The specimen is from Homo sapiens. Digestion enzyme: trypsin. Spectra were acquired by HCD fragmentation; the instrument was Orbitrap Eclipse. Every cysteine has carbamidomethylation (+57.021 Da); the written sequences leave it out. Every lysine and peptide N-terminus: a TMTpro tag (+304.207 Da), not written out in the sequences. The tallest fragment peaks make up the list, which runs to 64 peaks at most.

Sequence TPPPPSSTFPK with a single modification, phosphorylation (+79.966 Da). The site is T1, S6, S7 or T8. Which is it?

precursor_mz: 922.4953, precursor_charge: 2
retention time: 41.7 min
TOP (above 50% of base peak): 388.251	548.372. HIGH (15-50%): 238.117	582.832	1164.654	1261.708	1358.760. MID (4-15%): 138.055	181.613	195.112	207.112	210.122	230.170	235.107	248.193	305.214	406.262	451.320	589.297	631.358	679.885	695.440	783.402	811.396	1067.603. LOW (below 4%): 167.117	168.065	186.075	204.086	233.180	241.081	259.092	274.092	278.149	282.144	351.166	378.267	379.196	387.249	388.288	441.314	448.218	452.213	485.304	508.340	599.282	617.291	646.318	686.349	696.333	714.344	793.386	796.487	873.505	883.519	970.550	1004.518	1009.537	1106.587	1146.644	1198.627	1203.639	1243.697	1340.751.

So it is T1: T(+79.97)PPPPSSTFPK. Modification at T1 explains y8 2+ at 582.832, y8 at 1164.654 and y9 at 1261.708; modification at S6 does not. y8 2+ at 582.832, y8 at 1164.654 and y9 at 1261.708 can be matched with the modification on T1, but not with it on S7. The ion evidence from y8 2+ at 582.832, y8 at 1164.654 and y9 at 1261.708 matches a modified T1 and not a modification on T8.

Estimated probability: 0.99
Assignments: 451.32 [y1]; 548.37 [y2]; 695.44 [y3]; 796.49 [y4]; 883.52 [y5]; 970.55 [y6]; 1067.60 [y7]; 1164.65 [y8]; 582.83 [y8 2+]; 1261.71 [y9]; 631.36 [y9 2+]; 1358.76 [y10]; 679.89 [y10 2+]; 1146.64 [y8-H2O]; 1243.70 [y9-H2O]; 1340.75 [y10-H2O]; 485.30 [b2-H3PO4]; 873.51 [parent-H3PO4 2+]; 167.12 [internal PP-CO]; 195.11 [internal PP]; 282.14 [internal PPS]; 379.20 [internal PPPS]; 617.29 [internal PPSSTF]; 305.21 [intact tag]